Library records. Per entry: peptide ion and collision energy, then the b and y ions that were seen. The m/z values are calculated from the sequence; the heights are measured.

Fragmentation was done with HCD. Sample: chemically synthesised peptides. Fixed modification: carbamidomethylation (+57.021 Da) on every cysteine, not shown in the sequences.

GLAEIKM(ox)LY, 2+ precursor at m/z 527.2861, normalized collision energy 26
171.11|78 b2;182.08|74 y1;242.15|41 b3;295.17|13 y2;342.19|2 y5(2+);
371.19|28 b4;380.21|22 b7(2+);406.71|2 y6(2+);436.75|6 b8(2+);442.23|23 y7(2+);
484.28|14 b5;498.78|3 y8(2+);570.30|54 y4;612.37|11 b6;683.38|72 y5;
759.41|47 b7;812.42|55 y6;872.49|63 b8;883.46|100 y7

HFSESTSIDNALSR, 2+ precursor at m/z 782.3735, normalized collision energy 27
175.12|5 y1;262.15|4 y2;285.13|91 b2;372.17|6 b3;375.24|3 y3;
501.21|10 b4;560.32|21 y5;588.24|4 b5;675.34|9 y6;713.84|3 y13(2+);
788.43|8 y7;875.46|12 y8;889.41|2 b8;976.51|11 y9;1004.43|5 b9;
1063.54|20 y10;1189.51|5 b11;1192.58|13 y11;1279.61|100 y12;1302.60|6 b12;
1426.68|30 y13

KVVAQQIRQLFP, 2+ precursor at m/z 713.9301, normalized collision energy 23
116.07|4 y1;263.14|6 y2;526.33|1 b5;582.86|22 b10(2+);656.40|100 b11(2+);
660.38|3 y5;1100.62|1 y9;1164.72|3 b10;1199.69|1 y10

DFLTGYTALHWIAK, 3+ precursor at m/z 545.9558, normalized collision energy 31
147.11|24 y1;218.15|35 y2;263.10|100 b2;327.69|4 y5(2+);331.23|12 y3;
376.19|12 b3;384.23|4 y6(2+);419.75|5 y7(2+);470.27|17 y8(2+);477.23|5 b4;
517.31|27 y4;551.81|16 y9(2+);580.32|44 y10(2+);630.84|77 y11(2+);654.37|33 y5;
687.38|27 y12(2+);745.38|3 b13(2+);767.46|28 y6;838.49|35 y7;939.54|46 y8;
1102.60|8 y9;1159.63|20 y10;1260.67|4 y11

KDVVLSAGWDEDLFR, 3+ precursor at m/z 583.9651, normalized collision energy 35
175.12|29 y1;244.13|12 b2;321.69|2 b6(2+);322.19|32 y2;343.20|17 b3;
357.21|5 b7(2+);435.27|49 y3;442.27|25 b4;490.73|2 y7(2+);550.30|48 y4;
555.35|21 b5;642.38|14 b6;679.34|57 y5;713.42|8 b7;770.44|24 b8;
794.37|100 y6;956.52|2 b9;980.45|12 y7;1037.47|19 y8;1071.55|2 b10;
1108.51|4 y9;1195.54|3 y10